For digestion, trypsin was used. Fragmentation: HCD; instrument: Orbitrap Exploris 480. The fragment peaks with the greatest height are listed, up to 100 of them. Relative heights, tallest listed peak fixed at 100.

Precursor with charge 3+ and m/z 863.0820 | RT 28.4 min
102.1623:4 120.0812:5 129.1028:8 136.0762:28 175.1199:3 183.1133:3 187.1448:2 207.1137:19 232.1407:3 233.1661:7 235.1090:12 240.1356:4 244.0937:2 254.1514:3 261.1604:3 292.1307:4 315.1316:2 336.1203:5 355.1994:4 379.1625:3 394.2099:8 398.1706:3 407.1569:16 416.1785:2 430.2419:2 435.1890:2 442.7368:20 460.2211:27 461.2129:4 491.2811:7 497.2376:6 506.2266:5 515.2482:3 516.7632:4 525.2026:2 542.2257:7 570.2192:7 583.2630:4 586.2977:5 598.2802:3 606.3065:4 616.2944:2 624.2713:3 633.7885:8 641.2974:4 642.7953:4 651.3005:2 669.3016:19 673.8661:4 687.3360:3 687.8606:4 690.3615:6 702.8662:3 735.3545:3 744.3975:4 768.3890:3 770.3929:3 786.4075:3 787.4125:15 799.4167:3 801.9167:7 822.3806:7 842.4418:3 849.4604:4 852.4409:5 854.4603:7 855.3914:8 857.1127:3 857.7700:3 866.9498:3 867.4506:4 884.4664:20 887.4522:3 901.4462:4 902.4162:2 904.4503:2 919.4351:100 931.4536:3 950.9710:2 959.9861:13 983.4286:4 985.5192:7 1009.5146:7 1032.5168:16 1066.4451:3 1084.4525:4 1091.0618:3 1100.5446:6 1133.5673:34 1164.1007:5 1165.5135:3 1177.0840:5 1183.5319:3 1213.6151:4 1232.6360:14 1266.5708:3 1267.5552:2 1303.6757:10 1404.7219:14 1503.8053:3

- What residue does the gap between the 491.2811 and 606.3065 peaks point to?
  The gap equals 115.0254 and corresponds to aspartate (D), which has a residue mass of 115.0269.

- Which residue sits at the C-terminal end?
  Residue: arginine (R).

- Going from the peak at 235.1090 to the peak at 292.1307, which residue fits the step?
  The difference is 57.0217, which corresponds to glycine (G), residue mass 57.0215.

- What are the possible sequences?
  YAGDYVGEQTVTAVTLPSEDMKGR
Confidence in the match: 90%

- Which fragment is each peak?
  175.1199 y1
232.1407 y2
491.2811 y4
606.3065 y5
735.3545 y6
822.3806 y7
919.4351 y8
460.2211 y8(2+)
1032.5168 y9
516.7632 y9(2+)
1133.5673 y10
1232.6360 y11
1303.6757 y12
1404.7219 y13
702.8662 y13(2+)
1503.8053 y14
866.9498 y16(2+)
959.9861 y18(2+)
1009.5146 y19(2+)
1091.0618 y20(2+)
1177.0840 y22(2+)
235.1090 b2
292.1307 b3
407.1569 b4
570.2192 b5
1084.4525 b10
1183.5319 b11
902.4162 y8-NH3
950.9710 y18-H2O(2+)
1066.4451 b10-H2O
1165.5135 b11-H2O
1266.5708 b12-H2O
1267.5552 b12-NH3
207.1137 a2
379.1625 a4
542.2257 a5
244.0937 int(AGD)
315.1316 int(GEQ)
336.1203 int(GDY)
416.1785 int(GEQT)
435.1890 int(GDYV)
136.0762 Imm-Y
867.4506 y16(2+) M+1